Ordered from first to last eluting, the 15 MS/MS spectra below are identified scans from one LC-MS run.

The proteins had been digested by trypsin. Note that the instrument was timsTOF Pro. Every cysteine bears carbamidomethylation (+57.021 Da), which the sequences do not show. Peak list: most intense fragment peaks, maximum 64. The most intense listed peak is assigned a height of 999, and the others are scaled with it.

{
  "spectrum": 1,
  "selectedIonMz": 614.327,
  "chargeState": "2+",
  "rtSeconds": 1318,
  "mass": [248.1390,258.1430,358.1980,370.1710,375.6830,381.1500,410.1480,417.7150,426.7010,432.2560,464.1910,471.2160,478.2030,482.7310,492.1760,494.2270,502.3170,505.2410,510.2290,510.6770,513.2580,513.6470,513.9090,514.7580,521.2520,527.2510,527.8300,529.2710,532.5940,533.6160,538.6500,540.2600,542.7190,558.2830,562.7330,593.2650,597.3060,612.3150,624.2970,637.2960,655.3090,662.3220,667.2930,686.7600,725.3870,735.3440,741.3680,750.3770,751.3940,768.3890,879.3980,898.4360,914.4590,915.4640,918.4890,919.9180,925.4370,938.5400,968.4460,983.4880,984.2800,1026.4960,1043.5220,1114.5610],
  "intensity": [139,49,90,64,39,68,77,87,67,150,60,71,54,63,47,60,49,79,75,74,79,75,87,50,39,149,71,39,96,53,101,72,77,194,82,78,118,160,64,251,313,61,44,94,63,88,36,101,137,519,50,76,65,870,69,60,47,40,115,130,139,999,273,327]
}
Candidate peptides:
* LAQFLQNHEK	99%
Monoisotopic mass: 1226.6408 Da | Backbone bonds with an ion: 6 of 9
Annotation:
mz,ion
527.2510,y4+
655.3090,y5+
768.3890,y6+
915.4640,y7+
1043.5220,y8+
1114.5610,y9+
258.1430,y2-H2O+
510.2290,y4-NH3+
637.2960,y5-H2O+
750.3770,y6-H2O+
898.4360,y7-NH3+
1026.4960,y8-NH3+
513.2580,y8-H2O++
381.1500,internal-NHE

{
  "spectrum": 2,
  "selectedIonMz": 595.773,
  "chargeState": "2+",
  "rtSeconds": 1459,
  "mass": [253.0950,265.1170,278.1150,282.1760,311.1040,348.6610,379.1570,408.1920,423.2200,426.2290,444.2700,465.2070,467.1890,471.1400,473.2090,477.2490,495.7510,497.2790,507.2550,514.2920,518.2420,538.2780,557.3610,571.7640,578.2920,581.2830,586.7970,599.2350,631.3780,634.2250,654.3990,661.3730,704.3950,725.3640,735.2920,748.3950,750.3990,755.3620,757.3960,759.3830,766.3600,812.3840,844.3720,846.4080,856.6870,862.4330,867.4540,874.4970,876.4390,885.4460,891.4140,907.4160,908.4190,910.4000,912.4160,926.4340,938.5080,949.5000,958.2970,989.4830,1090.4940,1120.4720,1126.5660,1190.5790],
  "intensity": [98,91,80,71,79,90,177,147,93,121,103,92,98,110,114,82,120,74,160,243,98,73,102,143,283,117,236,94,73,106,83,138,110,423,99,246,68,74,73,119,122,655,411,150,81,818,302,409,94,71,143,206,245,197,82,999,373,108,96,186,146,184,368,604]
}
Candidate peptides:
* TYNSFAVNM[Oxidation]K	99%
Monoisotopic mass: 1189.5438 Da | Backbone bonds with an ion: 6 of 9
Annotation:
mz,ion
408.1920,y3+
507.2550,y4+
578.2920,y5+
725.3640,y6+
812.3840,y7+
926.4340,y8+
265.1170,b2+
379.1570,b3+
514.2920,y5-CH4SO+
748.3950,y7-CH4SO+
862.4330,y8-CH4SO+
908.4190,y8-H2O+

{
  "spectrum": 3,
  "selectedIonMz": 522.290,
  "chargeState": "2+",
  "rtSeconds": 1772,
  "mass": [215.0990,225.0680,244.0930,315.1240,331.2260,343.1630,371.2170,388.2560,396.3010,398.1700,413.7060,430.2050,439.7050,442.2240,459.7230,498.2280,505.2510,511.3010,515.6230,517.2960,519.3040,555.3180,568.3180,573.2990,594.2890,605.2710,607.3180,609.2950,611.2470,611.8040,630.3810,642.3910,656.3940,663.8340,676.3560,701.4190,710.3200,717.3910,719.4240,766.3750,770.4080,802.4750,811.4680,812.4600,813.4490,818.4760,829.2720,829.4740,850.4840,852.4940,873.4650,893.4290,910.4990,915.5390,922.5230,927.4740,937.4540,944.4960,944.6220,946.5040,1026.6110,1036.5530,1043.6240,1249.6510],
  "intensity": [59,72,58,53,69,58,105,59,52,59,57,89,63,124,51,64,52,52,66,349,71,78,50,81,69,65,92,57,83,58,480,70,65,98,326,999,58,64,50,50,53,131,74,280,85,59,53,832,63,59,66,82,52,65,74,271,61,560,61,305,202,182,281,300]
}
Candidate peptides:
* VDQALEQLK	99%
Monoisotopic mass: 1042.5659 Da | Backbone bonds with an ion: 6 of 8
Annotation:
mz,ion
388.2560,y3+
517.2960,y4+
630.3810,y5+
701.4190,y6+
829.4740,y7+
944.4960,y8+
215.0990,b2+
343.1630,b3+
811.4680,y7-H2O+
812.4600,y7-NH3+
927.4740,y8-NH3+
766.3750,b7-H2O+
244.0930,internal-DQ

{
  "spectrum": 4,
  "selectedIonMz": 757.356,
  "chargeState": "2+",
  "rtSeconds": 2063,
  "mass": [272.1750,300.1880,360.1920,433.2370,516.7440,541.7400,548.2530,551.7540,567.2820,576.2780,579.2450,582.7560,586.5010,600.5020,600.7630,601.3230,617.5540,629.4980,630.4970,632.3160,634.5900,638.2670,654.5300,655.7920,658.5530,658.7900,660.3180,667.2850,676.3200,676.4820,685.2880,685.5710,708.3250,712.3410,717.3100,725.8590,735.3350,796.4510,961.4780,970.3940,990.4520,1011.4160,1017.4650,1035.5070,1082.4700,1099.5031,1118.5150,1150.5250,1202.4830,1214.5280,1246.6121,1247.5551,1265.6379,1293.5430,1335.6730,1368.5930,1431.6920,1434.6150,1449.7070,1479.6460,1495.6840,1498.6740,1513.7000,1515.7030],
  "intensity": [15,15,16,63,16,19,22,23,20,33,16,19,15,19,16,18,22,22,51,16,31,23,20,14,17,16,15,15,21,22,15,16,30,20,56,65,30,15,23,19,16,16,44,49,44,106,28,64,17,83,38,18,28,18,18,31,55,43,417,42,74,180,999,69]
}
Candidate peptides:
* WIDM[Oxidation]RFTDTQGK	90%
Monoisotopic mass: 1512.7031 Da | Backbone bonds with an ion: 4 of 11
Annotation:
mz,ion
433.2370,y4+
1099.5031,y9+
1214.5280,y10+
655.7920,b10++
541.7400,y9-NH3++
582.7560,b9-H2O++
1293.5430,b10-NH3+
272.1750,a2+

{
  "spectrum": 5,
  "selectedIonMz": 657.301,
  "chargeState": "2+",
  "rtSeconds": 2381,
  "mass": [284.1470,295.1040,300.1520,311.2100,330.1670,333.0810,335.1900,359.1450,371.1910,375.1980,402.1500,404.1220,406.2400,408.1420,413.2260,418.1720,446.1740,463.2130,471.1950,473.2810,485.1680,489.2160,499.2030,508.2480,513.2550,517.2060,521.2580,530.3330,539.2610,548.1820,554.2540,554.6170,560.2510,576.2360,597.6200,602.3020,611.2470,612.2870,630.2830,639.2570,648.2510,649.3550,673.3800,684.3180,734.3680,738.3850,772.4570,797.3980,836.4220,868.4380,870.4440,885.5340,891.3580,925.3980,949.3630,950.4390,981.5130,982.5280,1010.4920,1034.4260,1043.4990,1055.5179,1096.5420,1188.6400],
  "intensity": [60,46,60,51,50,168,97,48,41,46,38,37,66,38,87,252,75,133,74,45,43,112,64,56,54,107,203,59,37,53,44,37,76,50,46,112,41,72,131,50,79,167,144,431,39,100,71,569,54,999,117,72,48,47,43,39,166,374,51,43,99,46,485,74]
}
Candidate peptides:
* GCDLALYDASTK	99%
Monoisotopic mass: 1312.5969 Da | Backbone bonds with an ion: 7 of 11
Annotation:
mz,ion
335.1900,y3+
521.2580,y5+
684.3180,y6+
797.3980,y7+
868.4380,y8+
981.5130,y9+
1096.5420,y10+
333.0810,b3+
446.1740,b4+
517.2060,b5+
630.2830,b6+
499.2030,b5-H2O+
612.2870,b6-H2O+
418.1720,a4+
300.1520,internal-DLA
463.2130,internal-ALYD

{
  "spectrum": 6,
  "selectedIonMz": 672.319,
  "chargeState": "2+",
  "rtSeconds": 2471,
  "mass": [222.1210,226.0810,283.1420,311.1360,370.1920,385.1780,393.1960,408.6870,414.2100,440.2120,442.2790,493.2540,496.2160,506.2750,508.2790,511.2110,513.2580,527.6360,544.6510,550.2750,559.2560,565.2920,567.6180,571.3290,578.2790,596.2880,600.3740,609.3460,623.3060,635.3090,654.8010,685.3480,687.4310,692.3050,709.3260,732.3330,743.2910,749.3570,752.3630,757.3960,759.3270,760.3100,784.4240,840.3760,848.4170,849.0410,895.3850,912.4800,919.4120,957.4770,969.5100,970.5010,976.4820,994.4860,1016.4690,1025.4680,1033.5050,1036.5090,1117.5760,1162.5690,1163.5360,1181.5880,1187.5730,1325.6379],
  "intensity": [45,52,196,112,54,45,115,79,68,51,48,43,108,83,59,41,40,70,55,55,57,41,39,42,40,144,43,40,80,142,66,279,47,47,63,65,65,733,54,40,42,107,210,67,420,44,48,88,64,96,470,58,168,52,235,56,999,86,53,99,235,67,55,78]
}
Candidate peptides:
* YFGQVNEIM[Oxidation]AR	99%
Monoisotopic mass: 1342.6340 Da | Backbone bonds with an ion: 7 of 10
Annotation:
mz,ion
393.1960,y3+
506.2750,y4+
635.3090,y5+
749.3570,y6+
848.4170,y7+
976.4820,y8+
1033.5050,y9+
311.1360,b2+
496.2160,b4+
709.3260,b6+
732.3330,y6-NH3+
784.4240,y7-CH4SO+
912.4800,y8-CH4SO+
969.5100,y9-CH4SO+
1016.4690,y9-NH3+
1162.5690,y10-H2O+
1163.5360,y10-NH3+
692.3050,b6-NH3+
283.1420,a2+

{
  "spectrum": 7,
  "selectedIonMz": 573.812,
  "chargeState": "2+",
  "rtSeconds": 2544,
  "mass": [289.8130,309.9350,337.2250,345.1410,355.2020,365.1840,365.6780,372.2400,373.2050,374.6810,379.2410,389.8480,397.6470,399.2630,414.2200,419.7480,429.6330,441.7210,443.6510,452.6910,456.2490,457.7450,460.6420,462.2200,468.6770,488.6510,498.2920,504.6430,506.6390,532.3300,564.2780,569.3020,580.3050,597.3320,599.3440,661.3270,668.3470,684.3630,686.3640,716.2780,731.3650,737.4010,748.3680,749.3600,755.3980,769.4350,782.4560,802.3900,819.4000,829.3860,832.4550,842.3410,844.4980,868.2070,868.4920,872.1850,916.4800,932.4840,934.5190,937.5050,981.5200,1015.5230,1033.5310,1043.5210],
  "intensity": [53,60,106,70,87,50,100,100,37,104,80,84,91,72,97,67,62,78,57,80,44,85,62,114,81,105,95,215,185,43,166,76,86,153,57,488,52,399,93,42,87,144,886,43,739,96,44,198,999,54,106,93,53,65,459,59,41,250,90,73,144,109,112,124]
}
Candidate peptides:
* ITLASPEM[Oxidation]IR	99%
Monoisotopic mass: 1145.6114 Da | Backbone bonds with an ion: 6 of 9
Annotation:
mz,ion
564.2780,y4+
661.3270,y5+
748.3680,y6+
374.6810,y6++
819.4000,y7+
932.4840,y8+
1033.5310,y9+
399.2630,b4+
597.3320,y5-CH4SO+
684.3630,y6-CH4SO+
365.6780,y6-H2O++
755.3980,y7-CH4SO+
802.3900,y7-NH3+
457.7450,y8-H2O++
1015.5230,y9-H2O+
373.2050,internal-TLAS

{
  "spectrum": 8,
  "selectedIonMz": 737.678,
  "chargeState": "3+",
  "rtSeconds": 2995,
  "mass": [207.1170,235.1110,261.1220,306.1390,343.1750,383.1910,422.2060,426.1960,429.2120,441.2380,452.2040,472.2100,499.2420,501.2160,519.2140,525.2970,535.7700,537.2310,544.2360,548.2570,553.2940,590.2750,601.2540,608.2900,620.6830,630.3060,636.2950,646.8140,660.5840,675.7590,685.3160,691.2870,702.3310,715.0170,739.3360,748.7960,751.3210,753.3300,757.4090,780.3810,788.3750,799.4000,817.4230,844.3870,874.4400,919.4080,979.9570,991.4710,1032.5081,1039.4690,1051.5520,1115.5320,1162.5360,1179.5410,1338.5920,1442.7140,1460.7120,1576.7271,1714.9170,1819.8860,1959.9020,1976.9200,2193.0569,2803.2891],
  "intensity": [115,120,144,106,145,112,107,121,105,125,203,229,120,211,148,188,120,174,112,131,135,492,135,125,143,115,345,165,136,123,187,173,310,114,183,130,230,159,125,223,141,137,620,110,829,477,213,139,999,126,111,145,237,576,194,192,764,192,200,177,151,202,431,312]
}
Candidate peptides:
* AYASSGVDPAIM[Oxidation]GTGPICATQK	90%
Monoisotopic mass: 2210.0348 Da | Backbone bonds with an ion: 10 of 21
Annotation:
mz,ion
817.4230,y7+
874.4400,y8+
590.2750,y11++
646.8140,y12++
1460.7120,y14+
788.3750,y15++
1976.9200,y20+
235.1110,b2+
306.1390,b3+
537.2310,b6+
636.2950,b7+
751.3210,b8+
919.4080,b10+
1032.5081,b11+
1179.5410,b12+
799.4000,y7-H2O+
429.2120,y8-NH3++
1162.5360,y11-NH3+
1442.7140,y14-H2O+
1959.9020,y20-NH3+
979.9570,y20-H2O++
519.2140,b6-H2O+
1115.5320,b12-CH4SO+
383.1910,internal-VDPA

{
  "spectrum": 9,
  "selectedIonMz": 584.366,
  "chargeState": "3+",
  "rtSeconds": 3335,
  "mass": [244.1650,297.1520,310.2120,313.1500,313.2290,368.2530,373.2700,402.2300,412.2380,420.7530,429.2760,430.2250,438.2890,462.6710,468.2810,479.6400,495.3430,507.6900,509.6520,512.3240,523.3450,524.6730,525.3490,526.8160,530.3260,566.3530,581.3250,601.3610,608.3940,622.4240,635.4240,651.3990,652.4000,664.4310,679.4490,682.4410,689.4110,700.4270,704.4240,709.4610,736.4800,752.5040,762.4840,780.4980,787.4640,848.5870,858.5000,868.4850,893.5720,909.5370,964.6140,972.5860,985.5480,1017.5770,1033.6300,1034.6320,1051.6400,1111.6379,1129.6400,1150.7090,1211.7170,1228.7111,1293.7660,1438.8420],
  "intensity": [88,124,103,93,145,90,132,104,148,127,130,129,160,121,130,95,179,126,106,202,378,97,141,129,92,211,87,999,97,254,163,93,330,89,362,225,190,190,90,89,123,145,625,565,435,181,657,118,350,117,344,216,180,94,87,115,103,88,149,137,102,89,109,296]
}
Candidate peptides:
* KAIPLVGTIASVATGKPK	99%
Monoisotopic mass: 1750.0717 Da | Backbone bonds with an ion: 12 of 17
Annotation:
mz,ion
244.1650,y2+
429.2760,y4+
530.3260,y5+
601.3610,y6+
700.4270,y7+
787.4640,y8+
858.5000,y9+
1129.6400,y12+
1228.7111,y13+
1438.8420,y15+
313.2290,b3+
622.4240,b6+
679.4490,b7+
780.4980,b8+
893.5720,b9+
964.6140,b10+
1051.6400,b11+
1150.7090,b12+
512.3240,y5-H2O+
420.7530,y9-H2O++
1111.6379,y12-H2O+
1211.7170,y13-NH3+
762.4840,b8-H2O+
438.2890,b9-H2O++
1033.6300,b11-H2O+
1034.6320,b11-NH3+
310.2120,internal-PLV
468.2810,internal-PLVGT

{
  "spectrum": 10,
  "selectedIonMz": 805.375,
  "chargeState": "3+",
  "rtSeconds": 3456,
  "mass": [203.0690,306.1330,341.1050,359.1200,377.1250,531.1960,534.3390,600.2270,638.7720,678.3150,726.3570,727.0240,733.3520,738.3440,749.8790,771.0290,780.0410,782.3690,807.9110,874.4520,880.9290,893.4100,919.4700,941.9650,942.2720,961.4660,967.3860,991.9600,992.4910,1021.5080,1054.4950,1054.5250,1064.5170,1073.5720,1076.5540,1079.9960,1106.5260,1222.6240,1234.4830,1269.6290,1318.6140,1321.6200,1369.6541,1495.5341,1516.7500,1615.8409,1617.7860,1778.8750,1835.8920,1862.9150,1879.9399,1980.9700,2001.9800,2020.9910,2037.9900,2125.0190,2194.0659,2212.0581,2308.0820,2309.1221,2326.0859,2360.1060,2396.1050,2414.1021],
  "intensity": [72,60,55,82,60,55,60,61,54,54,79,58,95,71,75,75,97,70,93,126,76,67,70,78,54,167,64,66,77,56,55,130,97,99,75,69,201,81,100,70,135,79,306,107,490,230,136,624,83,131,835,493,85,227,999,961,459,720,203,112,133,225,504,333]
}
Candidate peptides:
* SDSSGTTYVFTGHLSEINSHFK	90%
Monoisotopic mass: 2413.1186 Da | Backbone bonds with an ion: 11 of 21
Annotation:
mz,ion
874.4520,y7+
961.4660,y8+
1369.6541,y12+
1516.7500,y13+
1615.8409,y14+
1778.8750,y15+
1879.9399,y16+
1980.9700,y17+
2037.9900,y18+
2125.0190,y19+
2212.0581,y20+
1106.5260,y20++
203.0690,b2+
377.1250,b4+
749.8790,y13-H2O++
880.9290,y15-H2O++
1862.9150,y16-NH3+
2020.9910,y18-NH3+
1054.4950,y19-NH3++
2194.0659,y20-H2O+
359.1200,b4-H2O+
2414.1021,prec+

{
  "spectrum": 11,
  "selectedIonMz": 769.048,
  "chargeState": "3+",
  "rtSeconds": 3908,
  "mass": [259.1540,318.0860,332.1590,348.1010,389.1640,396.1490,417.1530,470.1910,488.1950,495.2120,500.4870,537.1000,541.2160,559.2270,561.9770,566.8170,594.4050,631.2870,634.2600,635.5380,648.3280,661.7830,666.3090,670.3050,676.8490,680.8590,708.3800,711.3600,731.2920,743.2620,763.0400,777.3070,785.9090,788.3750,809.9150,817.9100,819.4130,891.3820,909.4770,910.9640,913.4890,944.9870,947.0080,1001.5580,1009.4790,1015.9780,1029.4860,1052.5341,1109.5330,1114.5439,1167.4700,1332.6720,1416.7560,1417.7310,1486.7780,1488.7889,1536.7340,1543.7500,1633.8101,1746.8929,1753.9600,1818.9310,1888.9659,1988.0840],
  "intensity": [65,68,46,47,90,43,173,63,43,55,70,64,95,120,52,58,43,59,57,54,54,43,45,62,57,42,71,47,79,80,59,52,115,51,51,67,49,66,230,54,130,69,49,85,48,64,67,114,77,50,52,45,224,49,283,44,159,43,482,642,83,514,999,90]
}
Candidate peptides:
* SDDVAAIM[Oxidation]AGDLESAREALVQK	90%
Monoisotopic mass: 2304.1267 Da | Backbone bonds with an ion: 10 of 21
Annotation:
mz,ion
1001.5580,y9+
708.3800,y13++
1486.7780,y14+
1633.8101,y15+
1746.8929,y16+
909.4770,y17++
1888.9659,y18+
944.9870,y18++
1109.5330,y21++
318.0860,b3+
417.1530,b4+
488.1950,b5+
559.2270,b6+
1015.9780,b20++
470.1910,b5-H2O+
541.2160,b6-H2O+
389.1640,a4+
763.0400,prec-H2O+++
332.1590,internal-AIM[Oxidation]

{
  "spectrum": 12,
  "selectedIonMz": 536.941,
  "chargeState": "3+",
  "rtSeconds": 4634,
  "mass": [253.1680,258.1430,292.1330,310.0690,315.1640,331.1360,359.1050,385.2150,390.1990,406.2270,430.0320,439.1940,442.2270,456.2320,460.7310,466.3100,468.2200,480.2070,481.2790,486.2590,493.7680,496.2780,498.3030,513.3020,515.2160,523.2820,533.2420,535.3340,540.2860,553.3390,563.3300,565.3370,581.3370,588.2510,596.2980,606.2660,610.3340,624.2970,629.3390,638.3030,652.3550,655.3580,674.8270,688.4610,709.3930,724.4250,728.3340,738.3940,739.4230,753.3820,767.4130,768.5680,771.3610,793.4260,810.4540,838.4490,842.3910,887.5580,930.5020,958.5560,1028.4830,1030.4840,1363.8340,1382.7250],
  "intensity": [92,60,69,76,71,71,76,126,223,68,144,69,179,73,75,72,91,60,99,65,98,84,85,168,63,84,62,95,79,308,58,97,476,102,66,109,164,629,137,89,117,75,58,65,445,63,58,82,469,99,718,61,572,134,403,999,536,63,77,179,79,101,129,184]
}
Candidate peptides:
* DLRPVWAFSFGGEK	90%
Monoisotopic mass: 1607.8096 Da | Backbone bonds with an ion: 6 of 13
Annotation:
mz,ion
390.1990,y4+
624.2970,y6+
771.3610,y7+
842.3910,y8+
1028.4830,y9+
385.2150,b3+
581.3370,b5+
767.4130,b6+
838.4490,b7+
258.1430,y2-H2O+
315.1640,y3-H2O+
738.3940,y13-H2O++
563.3300,b5-H2O+
553.3390,a5+
739.4230,a6+
810.4540,a7+
439.1940,internal-FSFG
466.3100,internal-LRPV

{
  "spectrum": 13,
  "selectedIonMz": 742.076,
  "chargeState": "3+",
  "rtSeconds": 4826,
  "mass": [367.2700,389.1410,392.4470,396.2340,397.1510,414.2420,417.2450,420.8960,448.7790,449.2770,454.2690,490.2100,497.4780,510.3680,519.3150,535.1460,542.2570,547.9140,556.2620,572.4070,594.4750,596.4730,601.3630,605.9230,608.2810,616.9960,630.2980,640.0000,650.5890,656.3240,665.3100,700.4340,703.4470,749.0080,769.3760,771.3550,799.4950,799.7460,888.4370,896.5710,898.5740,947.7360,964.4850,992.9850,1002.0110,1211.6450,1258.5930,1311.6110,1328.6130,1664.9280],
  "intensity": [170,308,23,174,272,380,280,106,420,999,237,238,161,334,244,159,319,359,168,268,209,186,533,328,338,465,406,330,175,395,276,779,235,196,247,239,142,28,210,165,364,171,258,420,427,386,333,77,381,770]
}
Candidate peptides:
* ELGLM[Oxidation]PEKVDEAPVVALIER	90%
Monoisotopic mass: 2223.1821 Da | Backbone bonds with an ion: 7 of 19
Annotation:
mz,ion
417.2450,y3+
601.3630,y5+
700.4340,y6+
799.4950,y7+
896.5710,y8+
448.7790,y8++
1211.6450,y11+
1664.9280,y15+
542.2570,b5-H2O+
556.2620,b10-NH3++
1311.6110,b12-NH3+

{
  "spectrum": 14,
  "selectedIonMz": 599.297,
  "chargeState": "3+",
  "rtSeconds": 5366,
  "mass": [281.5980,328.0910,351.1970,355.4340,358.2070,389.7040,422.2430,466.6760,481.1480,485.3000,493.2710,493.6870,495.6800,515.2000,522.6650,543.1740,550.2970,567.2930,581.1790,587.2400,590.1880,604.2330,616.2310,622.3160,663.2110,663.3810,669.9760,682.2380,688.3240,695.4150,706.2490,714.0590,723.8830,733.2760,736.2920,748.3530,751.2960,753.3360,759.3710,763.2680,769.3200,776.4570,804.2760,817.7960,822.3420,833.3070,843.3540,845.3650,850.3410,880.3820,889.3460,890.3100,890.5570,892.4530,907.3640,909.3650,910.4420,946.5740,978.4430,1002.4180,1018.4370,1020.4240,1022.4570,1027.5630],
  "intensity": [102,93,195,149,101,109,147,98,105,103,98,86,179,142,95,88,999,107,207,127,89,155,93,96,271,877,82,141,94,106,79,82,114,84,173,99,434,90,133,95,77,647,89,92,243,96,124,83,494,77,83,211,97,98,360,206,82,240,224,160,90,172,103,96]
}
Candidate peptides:
* GNVM[Oxidation]DM[Oxidation]AVGIIIGAAFGK	90%
Monoisotopic mass: 1794.9008 Da | Backbone bonds with an ion: 8 of 17
Annotation:
mz,ion
351.1970,y3+
422.2430,y4+
493.2710,y5+
550.2970,y6+
663.3810,y7+
776.4570,y8+
946.5740,y10+
850.3410,b8+
907.3640,b9+
515.2000,b5-H2O+
663.2110,b6-NH3+
733.2760,b7-H2O+
833.3070,b8-NH3+
889.3460,b9-H2O+
822.3420,a8+

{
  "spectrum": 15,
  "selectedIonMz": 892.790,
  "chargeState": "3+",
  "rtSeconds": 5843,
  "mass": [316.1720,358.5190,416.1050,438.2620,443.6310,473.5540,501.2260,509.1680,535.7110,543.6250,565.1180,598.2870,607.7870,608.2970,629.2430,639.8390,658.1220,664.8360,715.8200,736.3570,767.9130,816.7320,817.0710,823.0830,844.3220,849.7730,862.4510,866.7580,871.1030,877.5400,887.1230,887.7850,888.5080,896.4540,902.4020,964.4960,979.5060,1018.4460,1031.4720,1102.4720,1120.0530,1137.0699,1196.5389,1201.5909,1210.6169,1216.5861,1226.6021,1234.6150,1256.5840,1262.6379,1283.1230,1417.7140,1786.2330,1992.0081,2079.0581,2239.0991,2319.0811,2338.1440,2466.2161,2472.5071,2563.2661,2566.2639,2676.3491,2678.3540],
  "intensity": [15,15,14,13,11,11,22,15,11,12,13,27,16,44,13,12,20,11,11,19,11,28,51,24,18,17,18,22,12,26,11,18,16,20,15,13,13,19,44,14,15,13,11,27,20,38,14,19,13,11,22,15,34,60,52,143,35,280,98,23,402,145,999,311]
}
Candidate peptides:
* IPQVCSSLEEALAALDADREFLTK	90%
Monoisotopic mass: 2675.3476 Da | Backbone bonds with an ion: 9 of 23
Annotation:
mz,ion
979.5060,y8+
639.8390,y11++
896.4540,y16++
1992.0081,y18+
2079.0581,y19+
2239.0991,y20+
1120.0530,y20++
2338.1440,y21+
2466.2161,y22+
2563.2661,y23+
1196.5389,b11-H2O+
887.1230,prec-NH3+++
2676.3491,prec+